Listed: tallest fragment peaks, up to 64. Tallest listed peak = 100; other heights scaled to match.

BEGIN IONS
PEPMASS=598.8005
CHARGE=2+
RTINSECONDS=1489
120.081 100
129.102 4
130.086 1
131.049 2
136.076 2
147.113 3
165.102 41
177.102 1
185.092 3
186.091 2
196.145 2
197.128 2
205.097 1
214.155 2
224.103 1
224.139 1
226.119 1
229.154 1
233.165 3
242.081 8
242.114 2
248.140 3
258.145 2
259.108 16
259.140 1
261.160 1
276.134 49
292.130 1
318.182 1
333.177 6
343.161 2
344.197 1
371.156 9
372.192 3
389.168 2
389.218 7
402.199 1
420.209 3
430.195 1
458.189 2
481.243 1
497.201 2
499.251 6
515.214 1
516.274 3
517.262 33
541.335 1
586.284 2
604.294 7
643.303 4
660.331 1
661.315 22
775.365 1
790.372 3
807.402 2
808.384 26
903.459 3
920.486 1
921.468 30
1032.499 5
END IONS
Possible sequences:
1) FQLFGSPSGQ(deam)K [confident]
Modified residues: deamidation on Q10; Calculated monoisotopic mass: 1195.5873 Da; Precursor error: -0.7 ppm; Explained intensity: 80%; Observed mass: 1195.586 Da; Order taken from the database: F1-Q2, G9-Q10
Explained peaks: 120.081 [F immonium], 129.102 [y1-H2O], 130.086 [y1-NH3], 147.113 [y1], 177.102 [FG-CO internal], 185.092 [SP internal], 205.097 [FG internal], 224.103 [GSP-H2O internal], 233.165 [LF-CO internal], 242.114 [GSP internal], 248.140 [a2], 258.145 [y2-H2O], 259.108 [b2-NH3], 261.160 [LF internal], 276.134 [b2], 292.130 [FGS internal], 318.182 [LFG internal], 333.177 [y3], 371.156 [PSGQ(deam) internal], 372.192 [b3-NH3], 389.218 [b3], 402.199 [y4-H2O], 420.209 [y4], 499.251 [y5-H2O], 517.262 [y5], 586.284 [y6-H2O], 604.294 [y6], 643.303 [y7-H2O], 661.315 [y7], 790.372 [y8-H2O], 808.384 [y8], 903.459 [y9-H2O], 921.468 [y9], 1032.499 [y10-NH3]

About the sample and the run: Sample from Homo sapiens. Experimental condition: material: sputum. Proteins were digested with trypsin. Data were collected on Q Exactive HF.